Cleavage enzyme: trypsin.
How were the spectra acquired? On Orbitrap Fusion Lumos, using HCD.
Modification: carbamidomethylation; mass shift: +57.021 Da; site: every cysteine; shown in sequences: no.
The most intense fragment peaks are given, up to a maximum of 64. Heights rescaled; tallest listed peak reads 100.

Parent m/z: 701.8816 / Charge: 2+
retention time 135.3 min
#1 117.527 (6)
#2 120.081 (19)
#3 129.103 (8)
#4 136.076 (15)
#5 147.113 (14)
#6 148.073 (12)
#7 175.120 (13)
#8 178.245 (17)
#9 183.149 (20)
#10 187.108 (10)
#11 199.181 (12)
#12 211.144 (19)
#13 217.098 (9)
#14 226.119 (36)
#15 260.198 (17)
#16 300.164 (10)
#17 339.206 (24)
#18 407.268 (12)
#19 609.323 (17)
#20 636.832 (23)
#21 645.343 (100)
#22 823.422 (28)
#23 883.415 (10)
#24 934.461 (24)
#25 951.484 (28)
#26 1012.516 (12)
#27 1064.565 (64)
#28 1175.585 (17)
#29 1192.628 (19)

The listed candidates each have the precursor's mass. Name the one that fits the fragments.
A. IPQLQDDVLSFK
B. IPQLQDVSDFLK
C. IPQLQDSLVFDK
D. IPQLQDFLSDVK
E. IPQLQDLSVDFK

B, peptide IPQLQDVSDFLK. b and y ions matched to peaks: 8 for A, 11 for B, 8 for C, 8 for D and 8 for E.

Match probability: 0.99
What each peak is: immonium F = 120.081, y1-H2O = 129.103, y1 = 147.113, a2 = 183.149, int VS = 187.108, b2 = 211.144, int PQ = 226.119, y2 = 260.198, b3 = 339.206, y3 = 407.268, y5 = 609.323, y11-NH3²⁺ = 636.832, y11²⁺ = 645.343, y7 = 823.422, y8-NH3 = 934.461, y8 = 951.484, y9 = 1064.565, y10-NH3 = 1175.585, y10 = 1192.628